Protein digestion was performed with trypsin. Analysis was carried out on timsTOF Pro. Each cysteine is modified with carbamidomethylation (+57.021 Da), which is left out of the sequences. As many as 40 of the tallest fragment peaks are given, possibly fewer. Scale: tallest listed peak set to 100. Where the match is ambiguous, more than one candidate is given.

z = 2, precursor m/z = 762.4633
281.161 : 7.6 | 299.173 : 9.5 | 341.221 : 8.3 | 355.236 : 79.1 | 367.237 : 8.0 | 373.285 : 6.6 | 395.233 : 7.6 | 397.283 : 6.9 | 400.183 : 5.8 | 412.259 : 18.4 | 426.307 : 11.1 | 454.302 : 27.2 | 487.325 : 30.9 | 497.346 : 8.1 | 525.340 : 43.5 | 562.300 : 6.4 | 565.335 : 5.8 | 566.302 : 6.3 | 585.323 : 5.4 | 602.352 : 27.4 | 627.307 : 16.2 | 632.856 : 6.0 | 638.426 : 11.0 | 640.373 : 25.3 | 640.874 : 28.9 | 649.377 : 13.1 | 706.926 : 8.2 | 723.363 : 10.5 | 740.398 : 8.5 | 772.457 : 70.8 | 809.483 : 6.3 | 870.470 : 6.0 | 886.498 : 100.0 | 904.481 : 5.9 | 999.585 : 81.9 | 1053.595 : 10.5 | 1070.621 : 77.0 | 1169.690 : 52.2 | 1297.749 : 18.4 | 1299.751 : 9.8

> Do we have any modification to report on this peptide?
Modifications to report: none.

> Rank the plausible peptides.
IIQVALNGLDNILK (prob. 99%)

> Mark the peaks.
int QVA at 299.173; int IQV at 341.221; b3 at 355.236; y3 at 373.285; int NGLD at 400.183; int IQVA at 412.259; a4 at 426.307; b4 at 454.302; y4 at 487.325; a5 at 497.346; b5 at 525.340; y5-NH3 at 585.323; y5 at 602.352; b6 at 638.426; y12-H2O^2 at 640.373; y12-H2O^2 13C at 640.874; y12^2 at 649.377; y7 at 772.457; b8 at 809.483; y8 at 886.498; y9 at 999.585; y10-NH3 at 1053.595; y10 at 1070.621; y11 at 1169.690; y12 at 1297.749

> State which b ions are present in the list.
b3, b4, b5, b6 and b8.

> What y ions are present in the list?
y3, y4, y5, y7, y8, y9, y10, y11 and y12.